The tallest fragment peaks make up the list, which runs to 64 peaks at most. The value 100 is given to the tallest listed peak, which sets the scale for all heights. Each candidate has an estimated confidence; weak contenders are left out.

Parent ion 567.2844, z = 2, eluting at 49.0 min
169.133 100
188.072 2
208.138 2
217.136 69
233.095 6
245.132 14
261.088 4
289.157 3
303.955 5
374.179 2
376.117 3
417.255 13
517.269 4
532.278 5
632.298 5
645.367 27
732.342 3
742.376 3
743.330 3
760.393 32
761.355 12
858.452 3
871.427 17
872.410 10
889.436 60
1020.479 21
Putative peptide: LMEDLDRNK
Match confidence: very high
Modifications: none | Monoisotopic mass: 1132.5547 Da | Protein match: Protein S100-A6 (S100A6, P06703) | Position in protein: 56-64 | Protein's organism: Homo sapiens | Precursor neutral mass: 1132.554 Da
Fragment matches: 417.255 = y3+ | 532.278 = y4+ | 645.367 = y5+ | 760.393 = y6+ | 889.436 = y7+ | 1020.479 = y8+ | 245.132 = b2+ | 374.179 = b3+ | 742.376 = y6-H2O+ | 871.427 = y7-H2O+ | 872.410 = y7-NH3+ | 217.136 = a2+ | 233.095 = int. ME-CO | 261.088 = int. ME | 376.117 = int. MED

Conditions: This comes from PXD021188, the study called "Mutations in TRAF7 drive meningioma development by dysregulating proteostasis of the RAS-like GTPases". Material from Homo sapiens was analysed. Recorded for this sample: material: primary meningeal cells; extract: tryptic digest, total proteome. Digestion protease: trypsin. For these measurements the instrument was Q Exactive HF.